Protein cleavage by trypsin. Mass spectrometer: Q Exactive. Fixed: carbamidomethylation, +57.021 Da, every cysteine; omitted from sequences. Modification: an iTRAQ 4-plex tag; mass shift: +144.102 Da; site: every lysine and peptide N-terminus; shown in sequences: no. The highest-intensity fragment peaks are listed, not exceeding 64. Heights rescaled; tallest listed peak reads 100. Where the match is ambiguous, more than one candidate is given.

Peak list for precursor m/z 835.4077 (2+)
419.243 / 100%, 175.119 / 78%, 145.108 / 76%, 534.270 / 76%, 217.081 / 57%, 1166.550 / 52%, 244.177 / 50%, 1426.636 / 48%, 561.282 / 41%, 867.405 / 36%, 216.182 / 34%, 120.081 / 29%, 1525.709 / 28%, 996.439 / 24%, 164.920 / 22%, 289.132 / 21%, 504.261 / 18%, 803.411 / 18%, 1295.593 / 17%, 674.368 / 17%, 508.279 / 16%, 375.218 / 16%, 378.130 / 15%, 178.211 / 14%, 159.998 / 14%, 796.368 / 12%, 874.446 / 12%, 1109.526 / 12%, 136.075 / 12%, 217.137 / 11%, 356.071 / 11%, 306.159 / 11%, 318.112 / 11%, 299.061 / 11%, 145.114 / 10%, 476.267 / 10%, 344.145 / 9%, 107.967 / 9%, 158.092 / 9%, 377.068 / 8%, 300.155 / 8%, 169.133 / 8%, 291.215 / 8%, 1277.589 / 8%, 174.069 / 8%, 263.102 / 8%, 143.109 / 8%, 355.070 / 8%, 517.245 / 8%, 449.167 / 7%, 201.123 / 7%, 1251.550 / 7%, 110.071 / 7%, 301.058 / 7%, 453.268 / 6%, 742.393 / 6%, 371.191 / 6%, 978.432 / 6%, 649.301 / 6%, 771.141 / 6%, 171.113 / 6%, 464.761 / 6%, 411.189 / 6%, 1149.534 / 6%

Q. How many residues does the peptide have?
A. Number of residues: 13.

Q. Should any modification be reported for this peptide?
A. No.

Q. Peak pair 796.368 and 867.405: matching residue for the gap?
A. The separation is 71.037, consistent with alanine (A) at residue mass 71.037.

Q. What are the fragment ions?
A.
ion	m/z
Imm-F	120.081
cleaved tag	145.108
y1-NH3	158.092
internal-GL	171.113
y1	175.119
a1	216.182
b1	244.177
internal-FD	263.102
y2-NH3	289.132
internal-EGL	300.155
y2	306.159
internal-MEG	318.112
internal-DDL	344.145
internal-GLEA	371.191
b2	375.218
internal-FDD	378.130
y3	419.243
internal-AFDD	449.167
a3	476.267
b3	504.261
y4-NH3	517.245
y4	534.270
b4	561.282
y5	649.301
b5	674.368
y6	796.368
b6	803.411
y7	867.405
b7	874.446
y8-H2O	978.432
y8	996.439
y9	1109.526
y10-NH3	1149.534
y10	1166.550
y11-H2O	1277.589
y11	1295.593
y12	1426.636

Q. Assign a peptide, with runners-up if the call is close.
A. VMEGLEAFDDLMR
Confidence: confident, 99%
Lower-ranked matches: -

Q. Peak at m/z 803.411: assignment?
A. The signal at m/z 803.411 is annotated b6: the first 6 residues (VMEGLE), charge 1+.

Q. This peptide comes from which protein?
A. Prostaglandin E synthase 2 (Ptges2, Q8BWM0), residues 342 to 354.

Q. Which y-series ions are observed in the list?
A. y1, y2, y3, y4, y5, y6, y7, y8, y9, y10, y11 and y12.

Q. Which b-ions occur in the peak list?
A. b1, b2, b3, b4, b5, b6 and b7.